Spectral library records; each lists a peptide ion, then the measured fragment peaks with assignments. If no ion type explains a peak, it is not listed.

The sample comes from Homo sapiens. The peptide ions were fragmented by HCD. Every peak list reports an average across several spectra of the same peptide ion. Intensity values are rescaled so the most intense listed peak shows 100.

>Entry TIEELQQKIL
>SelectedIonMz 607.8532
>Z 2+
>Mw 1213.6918
m/z|Intensität|Zuordnung
101.071|4|imm Q
132.102|4|y(1)
187.144|100|a(2)
215.139|26|b(2)
242.150|5|int LQ
243.134|3|int IE
245.186|5|y(2)
257.125|4|int QQ
257.161|8|int QK
259.092|6|int EE
326.171|2|b(3)-H2O
344.182|6|b(3)
353.182|3|int ELQ-H2O
354.166|3|int IEE-H2O
370.209|4|int LQQ
370.245|2|int QKI
371.192|2|int ELQ
372.176|5|int IEE
373.281|7|y(3)
385.220|5|int QQK
455.213|4|b(4)-H2O
473.224|9|b(4)
483.329|2|y(4)-H2O
484.312|2|y(4)-NH3
498.304|5|int LQQK
499.252|2|int ELQQ
500.234|3|int EELQ
501.340|4|y(4)
568.298|3|b(5)-H2O
586.309|5|b(5)
629.398|3|y(5)
714.368|4|b(6)
742.484|4|y(6)
824.409|2|b(7)-H2O
842.420|4|b(7)
871.530|3|y(7)
970.521|2|b(8)
982.558|4|y(8)-H2O
1000.568|16|y(8)
Estimated probability: 99%

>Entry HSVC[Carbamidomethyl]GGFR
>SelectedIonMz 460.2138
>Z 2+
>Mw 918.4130
m/z|Intensität|Zuordnung
110.071|100|imm H
112.087|2|imm R-NH3
120.081|4|imm F
133.043|4|imm C(cam)
158.092|4|y(1)-NH3
175.119|11|y(1)
197.103|7|a(2)
207.088|3|b(2)-H2O
225.098|27|b(2)
232.111|4|int VC[Carbamidomethyl]-CO
260.106|1|int VC[Carbamidomethyl]
275.081|3|int C[Carbamidomethyl]GG
305.161|2|y(2)-NH3
306.157|1|b(3)-H2O
324.167|2|b(3)
362.182|2|y(3)-NH3
379.209|1|y(3)
419.204|3|y(4)-NH3
436.231|6|y(4)
451.209|17|precursor-H2O 2+
579.235|4|y(5)-NH3
596.261|17|y(5)
695.330|29|y(6)
764.350|3|y(7)-H2O
782.361|60|y(7)
Estimated probability: 99%

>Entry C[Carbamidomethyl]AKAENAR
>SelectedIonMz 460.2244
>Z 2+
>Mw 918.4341
m/z|Intensität|Zuordnung
102.055|4|imm E
133.043|18|a(1)
158.092|5|y(1)-NH3
175.119|19|y(1)
183.077|3|int AE-H2O
200.140|7|int AK
201.087|3|int AE
204.080|49|a(2)
214.065|3|b(2)-H2O
232.075|17|b(2)
246.156|4|y(2)
336.177|8|y(6)-NH3 2+
343.173|3|y(3)-NH3
344.691|21|y(6) 2+
360.172|3|b(3)
360.199|14|y(3)
380.210|10|y(7) 2+
414.180|2|b(4)-NH3
431.207|6|b(4)
451.219|12|precursor-H2O 2+
451.713|18|precursor-NH3 2+
489.242|28|y(4)
543.254|2|y(5)-NH3
560.280|100|y(5)
671.348|5|y(6)-NH3
688.374|63|y(6)
742.378|3|y(7)-NH3
759.406|31|y(7)
Estimated probability: 99%

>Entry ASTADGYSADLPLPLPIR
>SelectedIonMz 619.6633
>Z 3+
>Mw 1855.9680
m/z|Intensität|Zuordnung
131.081|2|a(2)
136.076|8|imm Y
159.076|6|b(2)
175.119|10|y(1)
183.149|34|int LP-CO
187.071|3|int AD
211.144|18|int LP
242.114|7|b(3)-H2O
274.103|5|int SAD
288.119|1|int TAD
298.200|7|y(5) 2+
308.197|2|int PLP
313.151|2|b(4)-H2O
368.230|13|y(3)-NH3
385.256|22|y(3)
446.189|2|b(5)
485.198|1|b(6)-H2O
498.341|4|y(4)
578.367|3|y(5)-NH3
595.393|100|y(5)
648.261|3|b(7)-H2O
666.274|3|b(7)
708.478|8|y(6)
805.529|52|y(7)
918.619|2|y(8)
939.370|7|b(10)
1033.641|1|y(9)
Estimated probability: 99%